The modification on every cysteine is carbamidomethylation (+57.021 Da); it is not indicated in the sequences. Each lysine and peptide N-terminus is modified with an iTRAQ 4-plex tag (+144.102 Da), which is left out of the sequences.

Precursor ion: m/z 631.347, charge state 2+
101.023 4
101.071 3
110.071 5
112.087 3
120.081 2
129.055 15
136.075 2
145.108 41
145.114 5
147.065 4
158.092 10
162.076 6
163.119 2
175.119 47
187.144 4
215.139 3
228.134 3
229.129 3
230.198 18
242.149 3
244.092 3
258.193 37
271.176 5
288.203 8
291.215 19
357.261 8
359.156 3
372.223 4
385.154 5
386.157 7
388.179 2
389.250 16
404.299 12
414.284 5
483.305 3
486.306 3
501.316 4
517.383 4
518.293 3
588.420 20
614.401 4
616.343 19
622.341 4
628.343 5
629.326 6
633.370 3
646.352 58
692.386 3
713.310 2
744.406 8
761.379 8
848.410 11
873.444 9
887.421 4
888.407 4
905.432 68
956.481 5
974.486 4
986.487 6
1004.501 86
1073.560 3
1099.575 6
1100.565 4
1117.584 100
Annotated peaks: 175.119: y1; 288.203: y2; 389.250: y3; 518.293: y4; 646.352: y5; 761.379: y6; 848.410: y7; 905.432: y8; 1004.501: y9; 258.193: b1; 357.261: b2; 414.284: b3; 501.316: b4; 616.343: b5; 744.406: b6; 873.444: b7; 974.486: b8; 158.092: y1-NH3; 271.176: y2-NH3; 372.223: y3-NH3; 628.343: y5-H2O; 629.326: y5-NH3; 887.421: y8-H2O; 888.407: y8-NH3; 986.487: y9-H2O; 483.305: b4-H2O; 956.481: b8-H2O; 230.198: a1; 622.341: p-H2O++; 187.144: TL-CO internal; 215.139: TL internal; 244.092: DQ internal; 359.156: QET internal; 101.071: imm Q; 112.087: imm R-NH3; 145.108: intact tag
Putative peptide: LVGSDQETLR, probability 99%
PTMs: only the fixed ones
Theoretical neutral mass: 1260.6796 Da
Intensity explained: 68%
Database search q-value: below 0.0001
Protein match: Mitochondrial adenyl nucleotide antiporter SLC25A25 (Slc25a25, A2ASZ8)
Taxon: Mus musculus

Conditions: This one is from Mus musculus. Conditions of this sample: material: sperm; itraq mix: Cmtm4 knockout and wild type. Digestion of the proteins employed trypsin. The mass spectrometer was Q Exactive.